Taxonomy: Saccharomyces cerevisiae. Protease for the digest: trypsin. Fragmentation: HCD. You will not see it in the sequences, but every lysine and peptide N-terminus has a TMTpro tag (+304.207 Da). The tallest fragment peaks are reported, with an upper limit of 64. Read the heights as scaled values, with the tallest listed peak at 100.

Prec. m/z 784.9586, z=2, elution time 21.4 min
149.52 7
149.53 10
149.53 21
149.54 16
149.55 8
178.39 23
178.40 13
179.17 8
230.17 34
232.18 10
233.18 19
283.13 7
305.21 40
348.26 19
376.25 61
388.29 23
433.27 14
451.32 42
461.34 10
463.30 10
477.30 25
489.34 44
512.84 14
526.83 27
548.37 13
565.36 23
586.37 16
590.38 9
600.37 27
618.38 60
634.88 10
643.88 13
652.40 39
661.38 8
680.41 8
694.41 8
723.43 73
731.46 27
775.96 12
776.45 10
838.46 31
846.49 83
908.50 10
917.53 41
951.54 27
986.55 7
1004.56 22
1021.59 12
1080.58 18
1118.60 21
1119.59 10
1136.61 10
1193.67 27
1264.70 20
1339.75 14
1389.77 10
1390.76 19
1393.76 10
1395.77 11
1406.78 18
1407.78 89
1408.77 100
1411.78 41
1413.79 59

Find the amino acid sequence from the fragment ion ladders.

The precursor, m/z 784.9586 with charge state 2+, has neutral mass 1567.903 Da.

y ions, from the C-terminus, starting at water plus a proton (19.018):
y1 451.32: +432.30 = K(+304.21)
y2 565.36: +114.04 = N
y3 652.40: +87.04 = S
y4 723.43: +71.03 = A
y5 838.46: +115.03 = D
y6 951.54: +113.08 = L/I
y7 1080.58: +129.04 = E
y8 1193.67: +113.09 = L/I
Gap from the last y ion to MH+: 375.24 = A with the terminal +304.21

b ladder as read from the N-terminus, with a proton (1.007) as the base:
b1 376.25: +375.24 = A with the terminal +304.21
b2 489.34: +113.09 = L/I
b3 618.38: +129.04 = E
b4 731.46: +113.08 = L/I
b5 846.49: +115.03 = D
b6 917.53: +71.04 = A
b7 1004.56: +87.03 = S
b8 1118.60: +114.04 = N
Final b -> MH+ less water: 432.30 = K(+304.21)

The match is the peptide ALELDASNK. Its calculated mass is 1567.907 Da. Telling L from I takes more than these masses.

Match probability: 0.99
Peak annotations: [(451.32, "y1"), (565.36, "y2"), (652.40, "y3"), (723.43, "y4"), (838.46, "y5"), (951.54, "y6"), (1080.58, "y7"), (1193.67, "y8"), (376.25, "b1"), (489.34, "b2"), (618.38, "b3"), (731.46, "b4"), (846.49, "b5"), (917.53, "b6"), (1004.56, "b7"), (1118.60, "b8"), (600.37, "b3-H2O"), (986.55, "b7-H2O"), (348.26, "a1"), (461.34, "a2"), (590.38, "a3"), (775.96, "p-H2O++"), (776.45, "p-NH3++"), (305.21, "intact tag")]